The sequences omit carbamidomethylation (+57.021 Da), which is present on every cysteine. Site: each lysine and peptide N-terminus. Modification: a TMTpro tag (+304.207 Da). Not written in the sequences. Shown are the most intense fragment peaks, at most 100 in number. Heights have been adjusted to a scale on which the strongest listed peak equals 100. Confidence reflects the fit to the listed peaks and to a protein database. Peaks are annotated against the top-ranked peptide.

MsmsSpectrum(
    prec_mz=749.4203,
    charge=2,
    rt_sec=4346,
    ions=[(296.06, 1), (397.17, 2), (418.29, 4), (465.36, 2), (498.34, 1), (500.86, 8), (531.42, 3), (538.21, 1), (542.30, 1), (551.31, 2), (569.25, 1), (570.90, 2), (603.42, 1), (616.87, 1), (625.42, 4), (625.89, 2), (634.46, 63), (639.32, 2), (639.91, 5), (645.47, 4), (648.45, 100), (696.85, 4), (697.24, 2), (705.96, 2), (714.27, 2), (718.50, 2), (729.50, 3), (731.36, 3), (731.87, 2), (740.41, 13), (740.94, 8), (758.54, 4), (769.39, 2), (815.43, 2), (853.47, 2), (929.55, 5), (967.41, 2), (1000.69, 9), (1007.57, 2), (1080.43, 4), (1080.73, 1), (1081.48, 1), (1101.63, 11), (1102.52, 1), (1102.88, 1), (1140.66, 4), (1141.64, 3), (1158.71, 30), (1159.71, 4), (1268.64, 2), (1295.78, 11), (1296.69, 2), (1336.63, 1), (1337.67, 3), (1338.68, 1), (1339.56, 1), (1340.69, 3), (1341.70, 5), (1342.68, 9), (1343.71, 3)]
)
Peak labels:
397.17,y(4)
418.29,b(1)
531.42,b(2)
645.47,b(3)
648.45,b(10)^2+
740.41,y(8)
758.54,b(4)
815.43,b(5)
929.55,b(6)
1000.69,b(7)
1080.43,y(11)
1101.63,b(8)
1102.52,b(8) 13C
1140.66,b(9)-H2O
1158.71,b(9)
1159.71,b(9) 13C
1295.78,b(10)
1296.69,b(10) 13C
Proposed sequence: LLNLGNATGHPS (prob. 99%)
Modifications: only the fixed ones | Molecular formula: C59[13C]7H109N17[15N]2O20 | Calculated mass: 1496.8272 Da | Intensity explained: 56% | Protein: Adenosylhomocysteinase (ahcY, A0ABY3WS63) | Position in protein: 397-408 | Precursor neutral mass: 1496.826 Da | Peptide ends: one end was not made by the enzyme | Order not shown by the fragments: P11-S12

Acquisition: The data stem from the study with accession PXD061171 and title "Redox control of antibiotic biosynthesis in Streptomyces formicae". The sample originates from Streptomyces formicae. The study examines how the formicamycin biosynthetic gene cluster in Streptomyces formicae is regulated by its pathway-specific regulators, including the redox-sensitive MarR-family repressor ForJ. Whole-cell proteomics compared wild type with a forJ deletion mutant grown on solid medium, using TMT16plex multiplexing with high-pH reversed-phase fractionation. Sample conditions: material: whole-cell biomass; medium: SFM agar; time: 5 days growth. Digested with trypsin. Acquired on Orbitrap Eclipse with CID. The fragment scans are low resolution (about ±0.5 m/z).